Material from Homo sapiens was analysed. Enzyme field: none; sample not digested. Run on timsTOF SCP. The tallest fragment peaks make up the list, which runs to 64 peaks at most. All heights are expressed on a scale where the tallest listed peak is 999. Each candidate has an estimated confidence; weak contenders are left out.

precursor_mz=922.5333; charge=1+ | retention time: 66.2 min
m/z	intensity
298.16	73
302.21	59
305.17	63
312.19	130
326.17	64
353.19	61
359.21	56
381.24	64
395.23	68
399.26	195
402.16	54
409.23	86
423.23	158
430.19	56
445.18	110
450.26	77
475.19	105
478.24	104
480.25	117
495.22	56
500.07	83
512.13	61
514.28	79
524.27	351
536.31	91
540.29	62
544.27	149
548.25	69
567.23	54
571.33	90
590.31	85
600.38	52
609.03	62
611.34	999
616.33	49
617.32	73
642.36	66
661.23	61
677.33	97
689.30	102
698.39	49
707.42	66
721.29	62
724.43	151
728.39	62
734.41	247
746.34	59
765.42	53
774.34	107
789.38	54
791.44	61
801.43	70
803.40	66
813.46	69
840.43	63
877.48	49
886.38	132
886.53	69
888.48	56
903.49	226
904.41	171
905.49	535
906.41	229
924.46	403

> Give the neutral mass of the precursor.
921.526 Da, found by subtracting 1.00728 from the m/z and multiplying the difference by 1.

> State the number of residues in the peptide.
9 residues long.

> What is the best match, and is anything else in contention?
{"TPLPDPLGL": "very high"}

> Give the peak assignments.
m/z 302.21: y3
m/z 399.26: y4
m/z 514.28: y5
m/z 611.34: y6
m/z 724.43: y7
m/z 312.19: b3
m/z 524.27: b5
m/z 734.41: b7
m/z 791.44: b8
m/z 381.24: y4-H2O
m/z 905.49: prec-NH3
m/z 326.17: int(LPD)
m/z 423.23: int(PLPD)
m/z 480.25: int(PDPLG)